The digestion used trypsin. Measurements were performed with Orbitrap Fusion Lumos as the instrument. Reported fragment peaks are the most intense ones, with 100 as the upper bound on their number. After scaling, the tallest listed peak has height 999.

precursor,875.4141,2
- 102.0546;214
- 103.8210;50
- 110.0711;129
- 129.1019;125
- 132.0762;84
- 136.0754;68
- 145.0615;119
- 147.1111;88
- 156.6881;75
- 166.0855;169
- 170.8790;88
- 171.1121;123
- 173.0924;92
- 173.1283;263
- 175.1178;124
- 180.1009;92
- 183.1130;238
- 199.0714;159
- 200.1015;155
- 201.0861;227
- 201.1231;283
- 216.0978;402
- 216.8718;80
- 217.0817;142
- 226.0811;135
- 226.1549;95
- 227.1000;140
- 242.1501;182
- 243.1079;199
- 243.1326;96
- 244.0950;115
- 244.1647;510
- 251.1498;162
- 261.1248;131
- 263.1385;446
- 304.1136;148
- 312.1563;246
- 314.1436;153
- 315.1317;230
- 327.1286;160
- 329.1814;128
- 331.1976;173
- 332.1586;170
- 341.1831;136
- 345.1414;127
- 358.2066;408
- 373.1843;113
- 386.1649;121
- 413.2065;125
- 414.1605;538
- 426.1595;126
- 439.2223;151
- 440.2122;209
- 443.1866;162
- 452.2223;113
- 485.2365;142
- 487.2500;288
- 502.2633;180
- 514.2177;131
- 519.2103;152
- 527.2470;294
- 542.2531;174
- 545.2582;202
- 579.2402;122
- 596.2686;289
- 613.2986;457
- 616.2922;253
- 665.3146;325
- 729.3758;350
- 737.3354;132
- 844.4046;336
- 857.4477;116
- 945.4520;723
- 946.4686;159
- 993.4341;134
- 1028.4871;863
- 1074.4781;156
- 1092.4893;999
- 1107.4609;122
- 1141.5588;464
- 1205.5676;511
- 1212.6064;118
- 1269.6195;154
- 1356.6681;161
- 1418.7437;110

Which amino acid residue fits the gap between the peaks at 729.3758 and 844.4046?
The residue matching the gap of 115.0288 is aspartate (D), residue mass 115.0269.

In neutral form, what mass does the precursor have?
1748.814 Da, where the mass equals 2 times (m/z − 1.00728).

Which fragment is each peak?
  1092.4893 y9
  1028.4871 y9-CH4SO
  945.4520 y8
  1205.5676 y10
  244.1647 y2
  358.2066 y3
  216.0978 int. SGA
  729.3758 y6
  844.4046 y7
  527.2470 b6-H2O
  487.2500 y4
  201.1231 b2
  173.1283 a2
  616.2922 y5
  312.1563 b3-H2O
  183.1130 b2-H2O
  102.0546 imm(E)
  545.2582 b6
  242.1501 int. GAI
  1356.6681 y13-CH4SO
  1074.4781 y9-H2O
  304.1136 int. SES
  341.1831 y3-NH3
  329.1814 int. SGAI
  345.1414 int. ESGA
  129.1019 y1-H2O
  1212.6064 y11-CH4SO
  226.1549 y2-H2O
  147.1111 y1

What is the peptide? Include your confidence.
LSESGAIM(+15.99)TDLEENPK - 99%

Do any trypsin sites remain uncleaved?
Zero missed sites.